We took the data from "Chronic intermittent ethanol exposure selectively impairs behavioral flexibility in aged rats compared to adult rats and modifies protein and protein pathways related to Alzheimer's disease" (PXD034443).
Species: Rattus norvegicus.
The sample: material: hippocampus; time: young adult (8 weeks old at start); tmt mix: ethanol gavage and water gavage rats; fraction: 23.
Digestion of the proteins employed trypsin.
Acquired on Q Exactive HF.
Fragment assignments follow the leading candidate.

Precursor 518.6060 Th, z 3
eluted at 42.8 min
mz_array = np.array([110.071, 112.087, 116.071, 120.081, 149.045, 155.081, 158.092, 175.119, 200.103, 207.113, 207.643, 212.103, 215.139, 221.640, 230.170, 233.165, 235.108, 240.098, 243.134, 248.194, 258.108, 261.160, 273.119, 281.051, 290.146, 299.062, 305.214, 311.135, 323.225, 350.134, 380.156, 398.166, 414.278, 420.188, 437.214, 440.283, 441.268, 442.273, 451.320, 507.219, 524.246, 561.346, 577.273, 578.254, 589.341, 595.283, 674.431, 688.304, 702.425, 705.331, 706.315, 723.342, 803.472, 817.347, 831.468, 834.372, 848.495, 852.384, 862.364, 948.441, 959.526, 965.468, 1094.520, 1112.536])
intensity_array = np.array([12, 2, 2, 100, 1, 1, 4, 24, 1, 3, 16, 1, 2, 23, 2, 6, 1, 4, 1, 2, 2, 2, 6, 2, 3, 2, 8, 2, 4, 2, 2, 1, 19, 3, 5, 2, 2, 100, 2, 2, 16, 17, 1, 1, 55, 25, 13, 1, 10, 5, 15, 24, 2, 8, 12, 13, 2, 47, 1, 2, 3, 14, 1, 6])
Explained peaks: {"175.12": "y1 +R", "290.15": "y2 +D", "437.21": "y3 +F", "524.25": "y4 +S", "595.28": "y5 +A", "723.34": "y6 +Q", "852.38": "y7 +E", "965.47": "y8 +I", "1112.54": "y9 +F", "442.27": "b1 +[TMTpro]-H", "221.64": "b1 2+", "589.34": "b2 +F", "702.43": "b3 +I", "831.47": "b4 +E", "959.53": "b5 +Q", "158.09": "y1-NH3", "273.12": "y2-NH3", "420.19": "y3-NH3", "507.22": "y4-NH3", "577.27": "y5-H2O", "578.25": "y5-NH3", "705.33": "y6-H2O", "706.32": "y6-NH3", "834.37": "y7-H2O", "948.44": "y8-NH3", "1094.52": "y9-H2O", "414.28": "a1", "561.35": "a2", "674.43": "a3", "803.47": "a4", "200.10": "internal QA", "207.11": "internal SF-CO", "215.14": "internal IE-CO", "233.17": "internal FI-CO", "235.11": "internal SF", "240.10": "internal EQ-H2O", "243.13": "internal IE", "258.11": "internal EQ", "261.16": "internal FI", "350.13": "internal SFD", "110.07": "imm. H", "112.09": "imm. R-NH3", "120.08": "imm. F", "305.21": "tag ion"}
Interpretation: [TMTpro]-HFIEQASFDR, 99%
Calculated mass: 1552.7959 Da
Intensity explained: 92%
Bond coverage: 9 of 9
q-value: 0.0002
From protein: NACHT and WD repeat domain containing 2 (Nwd2, A0A0G2JZT1)
Residues: 811-820
Organism: Rattus norvegicus
Measured neutral mass: 1552.796 Da
Stretches of unproven order: none